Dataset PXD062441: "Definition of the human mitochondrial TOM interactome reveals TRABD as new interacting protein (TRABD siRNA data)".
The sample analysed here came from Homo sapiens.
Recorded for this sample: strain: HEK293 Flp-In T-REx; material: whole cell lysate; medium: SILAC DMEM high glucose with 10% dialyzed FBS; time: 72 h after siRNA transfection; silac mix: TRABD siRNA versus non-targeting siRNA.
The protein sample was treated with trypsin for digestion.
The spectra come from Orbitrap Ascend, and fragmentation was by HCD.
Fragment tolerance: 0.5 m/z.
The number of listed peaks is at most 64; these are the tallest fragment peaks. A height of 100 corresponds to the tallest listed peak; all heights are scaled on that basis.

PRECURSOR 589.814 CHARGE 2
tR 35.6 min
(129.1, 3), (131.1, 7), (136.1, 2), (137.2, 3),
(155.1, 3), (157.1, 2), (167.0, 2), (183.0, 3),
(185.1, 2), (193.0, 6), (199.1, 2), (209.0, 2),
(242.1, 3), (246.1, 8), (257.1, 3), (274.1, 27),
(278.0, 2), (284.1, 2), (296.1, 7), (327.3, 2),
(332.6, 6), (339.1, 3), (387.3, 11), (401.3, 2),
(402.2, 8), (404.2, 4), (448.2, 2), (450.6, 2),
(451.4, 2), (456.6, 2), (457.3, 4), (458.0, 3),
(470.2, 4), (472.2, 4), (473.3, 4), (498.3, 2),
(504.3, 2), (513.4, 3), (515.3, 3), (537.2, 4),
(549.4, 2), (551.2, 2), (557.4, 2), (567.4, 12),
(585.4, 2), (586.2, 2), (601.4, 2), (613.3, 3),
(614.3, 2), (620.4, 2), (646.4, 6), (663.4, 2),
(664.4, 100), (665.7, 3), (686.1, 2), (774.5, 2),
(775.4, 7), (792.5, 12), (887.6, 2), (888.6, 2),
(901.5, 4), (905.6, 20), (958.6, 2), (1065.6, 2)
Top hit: IC[+57.0215]LQPPPTSR[+10.0083] (very high, 99%)
Chemical formula: C44[13C]6H85N11[15N]4O15S
Matched intensity: 62%
Bond coverage: 7 of 9
Neutral mass: 1177.613 Da
Residues the ladder does not order: P7-S9
Assignments: 185.1 -> y(1) +R[+10.0083], 470.2 -> y(4) +PTS, 567.4 -> y(5) +P, 664.4 -> y(6) +P, 792.5 -> y(7) +Q, 905.6 -> y(8) +L, 1065.6 -> y(9) +C[+57.0215], 274.1 -> b(2) +IC[+57.0215], 387.3 -> b(3) +L, 515.3 -> b(4) +Q, 549.4 -> y(5)-H2O, 646.4 -> y(6)-H2O, 774.5 -> y(7)-H2O, 775.4 -> y(7)-NH3, 887.6 -> y(8)-H2O, 498.3 -> b(4)-NH3, 246.1 -> a(2)